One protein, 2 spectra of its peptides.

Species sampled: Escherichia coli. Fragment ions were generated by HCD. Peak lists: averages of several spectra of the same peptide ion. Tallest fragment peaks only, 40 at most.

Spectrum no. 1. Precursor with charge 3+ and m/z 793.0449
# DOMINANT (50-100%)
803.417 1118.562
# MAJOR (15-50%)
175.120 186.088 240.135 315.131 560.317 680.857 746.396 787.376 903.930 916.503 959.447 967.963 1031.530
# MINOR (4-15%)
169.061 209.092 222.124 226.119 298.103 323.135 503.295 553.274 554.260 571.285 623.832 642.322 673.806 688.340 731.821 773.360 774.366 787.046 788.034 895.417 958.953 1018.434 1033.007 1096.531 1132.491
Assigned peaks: 175.120: y1 +R; 503.295: y4 +SQI; 560.317: y5 +G; 746.396: y6 +W; 803.417: y7 +G; 916.503: y8 +I; 1031.530: y9 +D; 1118.562: y10 +S; 623.832: y11^2+ +K; 680.857: y12^2+ +N; 903.930: y16^2+; 967.963: y17^2+ +Q; 688.340: y18^3+ +K; 1096.531: y19^2+ +E; 186.088: b2 +NA; 315.131: b3 +E; 571.285: b5 +KQ; 642.322: b6 +A; 773.360: b7 +M; 673.806: b12^2+; 895.417: y16-17^2+; 958.953: y17-18^2+; 959.447: y17-17^2+; 169.061: b2-17; 298.103: b3-17; 553.274: b5-18; 554.260: b5-17; 787.046: precursor-18^3+; 787.376: precursor-17^3+
Proposed sequence: NAEKQAMEDNKSDIGWGSQIR [0.99]

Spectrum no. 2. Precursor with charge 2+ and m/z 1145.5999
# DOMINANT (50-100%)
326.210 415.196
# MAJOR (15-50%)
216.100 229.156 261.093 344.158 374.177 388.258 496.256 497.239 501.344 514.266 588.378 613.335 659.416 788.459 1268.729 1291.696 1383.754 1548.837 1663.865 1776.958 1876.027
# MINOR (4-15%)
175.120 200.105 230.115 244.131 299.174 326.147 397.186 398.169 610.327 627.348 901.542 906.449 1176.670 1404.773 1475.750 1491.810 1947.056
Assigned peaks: 388.258: y4; 501.344: y5 +L; 588.378: y6 +S; 659.416: y7 +A; 788.459: y8 +E; 901.542: y9 +I; 1176.670: y11 +QF; 1291.696: y12 +D; 1404.773: y13 +L; 1491.810: y14 +S; 1548.837: y15 +G; 1663.865: y16 +D; 1776.958: y17 +L; 1876.027: y18 +V; 1947.056: y19 +A; 216.100: b2 +NT; 344.158: b3 +Q; 415.196: b4 +A; 514.266: b5 +V; 627.348: b6 +L; 326.147: b3-18; 397.186: b4-18; 398.169: b4-17; 496.256: b5-18; 497.239: b5-17; 610.327: b6-17; 200.105: internal QA; 230.115: internal TQ; 299.174: internal QAV
Proposed sequence: NTQAVLDGSLDQFIEASLKAGL [0.99]

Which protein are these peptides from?
Peptide chain release factor RF2 (prfB, P07012).

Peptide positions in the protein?
NAEKQAMEDNKSDIGWGSQIR (304-324), NTQAVLDGSLDQFIEASLKAGL (344-365).

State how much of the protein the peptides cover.
That is 43 of 365 residues, so 12%.